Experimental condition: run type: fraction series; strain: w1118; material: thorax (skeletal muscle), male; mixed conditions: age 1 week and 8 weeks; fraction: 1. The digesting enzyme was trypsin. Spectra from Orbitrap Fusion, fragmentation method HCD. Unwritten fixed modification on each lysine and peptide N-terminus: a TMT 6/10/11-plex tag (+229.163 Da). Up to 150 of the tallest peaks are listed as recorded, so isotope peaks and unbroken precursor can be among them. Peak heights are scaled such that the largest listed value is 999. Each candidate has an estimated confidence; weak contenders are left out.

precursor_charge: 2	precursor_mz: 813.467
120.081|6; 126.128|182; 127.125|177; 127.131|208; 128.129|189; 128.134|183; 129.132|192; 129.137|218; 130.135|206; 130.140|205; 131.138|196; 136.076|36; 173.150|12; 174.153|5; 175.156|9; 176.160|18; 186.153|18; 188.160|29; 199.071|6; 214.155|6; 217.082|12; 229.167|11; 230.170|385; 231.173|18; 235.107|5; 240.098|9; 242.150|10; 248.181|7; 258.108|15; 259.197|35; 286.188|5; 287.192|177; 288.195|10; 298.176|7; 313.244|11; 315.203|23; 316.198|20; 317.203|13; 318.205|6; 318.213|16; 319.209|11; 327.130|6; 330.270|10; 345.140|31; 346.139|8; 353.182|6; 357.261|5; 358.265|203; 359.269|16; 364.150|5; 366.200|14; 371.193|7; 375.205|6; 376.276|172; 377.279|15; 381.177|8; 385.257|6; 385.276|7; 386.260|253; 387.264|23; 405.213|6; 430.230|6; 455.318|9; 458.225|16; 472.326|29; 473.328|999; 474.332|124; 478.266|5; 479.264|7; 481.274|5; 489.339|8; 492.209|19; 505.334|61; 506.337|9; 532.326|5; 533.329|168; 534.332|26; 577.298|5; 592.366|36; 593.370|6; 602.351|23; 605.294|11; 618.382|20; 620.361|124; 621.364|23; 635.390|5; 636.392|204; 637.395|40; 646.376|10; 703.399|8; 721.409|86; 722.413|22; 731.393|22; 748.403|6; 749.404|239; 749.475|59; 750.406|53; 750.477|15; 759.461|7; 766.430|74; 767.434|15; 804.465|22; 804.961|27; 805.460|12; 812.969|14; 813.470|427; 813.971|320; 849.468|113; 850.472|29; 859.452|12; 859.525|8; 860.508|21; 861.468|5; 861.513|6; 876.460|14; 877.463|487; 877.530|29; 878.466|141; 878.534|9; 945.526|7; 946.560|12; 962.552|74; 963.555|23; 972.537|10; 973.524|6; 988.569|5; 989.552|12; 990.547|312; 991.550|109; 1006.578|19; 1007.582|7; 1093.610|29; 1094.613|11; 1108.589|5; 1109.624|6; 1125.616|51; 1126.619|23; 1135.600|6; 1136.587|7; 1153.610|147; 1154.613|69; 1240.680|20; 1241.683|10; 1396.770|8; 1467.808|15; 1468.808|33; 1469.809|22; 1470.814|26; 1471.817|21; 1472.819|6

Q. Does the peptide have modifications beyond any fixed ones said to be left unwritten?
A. No, nothing to report.

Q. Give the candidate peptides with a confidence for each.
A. GVFSEQLYPK, probability 99%

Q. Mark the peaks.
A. 120.081 is imm(F) | 126.128 is tag reporter | 127.125 is tag reporter | 127.131 is tag reporter | 128.129 is tag reporter | 128.134 is tag reporter | 129.132 is tag reporter | 129.137 is tag reporter | 130.135 is tag reporter | 130.140 is tag reporter | 131.138 is tag reporter | 136.076 is imm(Y) | 199.071 is internal-SE-H2O | 214.155 is internal-QL-CO | 217.082 is internal-SE | 230.170 is whole tag | 231.173 is whole tag M+1 | 235.107 is internal-FS | 240.098 is internal-EQ-H2O | 242.150 is internal-QL | 258.108 is internal-EQ | 259.197 is a1 | 287.192 is b1 | 288.195 is b1 M+1 | 327.130 is internal-SEQ-H2O | 345.140 is internal-SEQ | 346.139 is internal-FSE-H2O | 353.182 is internal-EQL-H2O | 358.265 is a2 | 359.269 is a2 M+1 | 364.150 is internal-FSE | 371.193 is internal-EQL | 376.276 is y1 | 377.279 is y1 M+1 | 386.260 is b2 | 387.264 is b2 M+1 | 405.213 is internal-QLY | 455.318 is y2-H2O | 458.225 is internal-SEQL | 473.328 is y2 | 474.332 is y2 M+1 | 492.209 is internal-FSEQ | 505.334 is a3 | 506.337 is a3 M+1 | 533.329 is b3 | 534.332 is b3 M+1 | 592.366 is a4 | 593.370 is a4 M+1 | 602.351 is b4-H2O | 618.382 is y3-H2O | 620.361 is b4 | 621.364 is b4 M+1 | 636.392 is y3 | 637.395 is y3 M+1 | 721.409 is a5 | 722.413 is a5 M+1 | 731.393 is b5-H2O | 749.404 is b5 | 749.475 is y4 | 750.406 is b5 M+1 | 750.477 is y4 M+1 | 804.465 is precursor-H2O^2 | 804.961 is precursor-NH3^2 | 805.460 is precursor-NH3^2 M+1 | 813.470 is precursor^2 | 813.971 is precursor^2 M+1 | 849.468 is a6 | 850.472 is a6 M+1 | 859.452 is b6-H2O | 860.508 is y5-NH3 | 861.513 is y5-NH3 M+1 | 877.463 is b6 | 877.530 is y5 | 878.466 is b6 M+1 | 878.534 is y5 M+1 | 962.552 is a7 | 963.555 is a7 M+1 | 972.537 is b7-H2O | 973.524 is b7-NH3 | 988.569 is y6-H2O | 989.552 is y6-NH3 | 990.547 is b7 | 991.550 is b7 M+1 | 1006.578 is y6 | 1007.582 is y6 M+1 | 1093.610 is y7 | 1094.613 is y7 M+1 | 1125.616 is a8 | 1126.619 is a8 M+1 | 1135.600 is b8-H2O | 1136.587 is b8-NH3 | 1153.610 is b8 | 1154.613 is b8 M+1 | 1240.680 is y8 | 1241.683 is y8 M+1

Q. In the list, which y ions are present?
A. y1, y2, y3, y4, y5, y6, y7 and y8.

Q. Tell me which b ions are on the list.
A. b1, b2, b3, b4, b5, b6, b7 and b8.

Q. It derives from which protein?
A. Glutathione S transferase T1 (GstT1, Q7K0B6), residues 80 to 89.

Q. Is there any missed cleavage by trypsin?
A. None.